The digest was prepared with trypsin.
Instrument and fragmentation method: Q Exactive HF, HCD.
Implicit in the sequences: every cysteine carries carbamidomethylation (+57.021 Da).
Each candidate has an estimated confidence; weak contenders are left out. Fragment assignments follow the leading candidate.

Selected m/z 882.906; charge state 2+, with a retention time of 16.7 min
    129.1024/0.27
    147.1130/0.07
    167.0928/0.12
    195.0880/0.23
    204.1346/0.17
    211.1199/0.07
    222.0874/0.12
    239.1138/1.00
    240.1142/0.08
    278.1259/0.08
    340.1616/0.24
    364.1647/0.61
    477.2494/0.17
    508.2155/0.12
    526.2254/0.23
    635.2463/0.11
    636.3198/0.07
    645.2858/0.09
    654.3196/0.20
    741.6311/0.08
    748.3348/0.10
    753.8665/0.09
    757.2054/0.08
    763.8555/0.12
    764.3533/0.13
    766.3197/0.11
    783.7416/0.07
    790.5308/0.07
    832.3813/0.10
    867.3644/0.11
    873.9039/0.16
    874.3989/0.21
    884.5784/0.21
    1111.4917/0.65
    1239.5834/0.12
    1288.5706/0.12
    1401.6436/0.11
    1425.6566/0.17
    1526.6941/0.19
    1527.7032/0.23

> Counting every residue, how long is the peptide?
15 residues long.

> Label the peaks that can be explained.
  147.1130 y1 +K
  204.1346 y2 +G
  364.1647 y3 +C
  477.2494 y4 +I
  766.3197 y6 +CE
  867.3644 y7 +T
  1111.4917 y9 +PF
  1239.5834 y10 +K
  1425.6566 y12 +GE
  1526.6941 y13 +T
  763.8555 y13²⁺
  832.3813 y14²⁺ +H
  239.1138 b2 +TH
  340.1616 b3 +T
  526.2254 b5 +GE
  654.3196 b6 +K
  1288.5706 b11
  1401.6436 b12 +I
  129.1024 y1-H2O
  508.2155 b5-H2O
  211.1199 a2
  873.9039 precursor-H2O²⁺
  874.3989 precursor-NH3²⁺
  635.2463 internal PFTCE
  748.3348 internal PFTCEI
  764.3533 y13²⁺ M+1
  1527.7032 y13 M+1

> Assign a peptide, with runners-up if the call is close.
THTGEKPFTCEICGK 99%

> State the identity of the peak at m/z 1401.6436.
The peak at m/z 1401.6436 is b12: the first 12 residues (THTGEKPFTCEI), charge 1+.

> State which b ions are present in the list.
b2, b3, b5, b6, b11 and b12.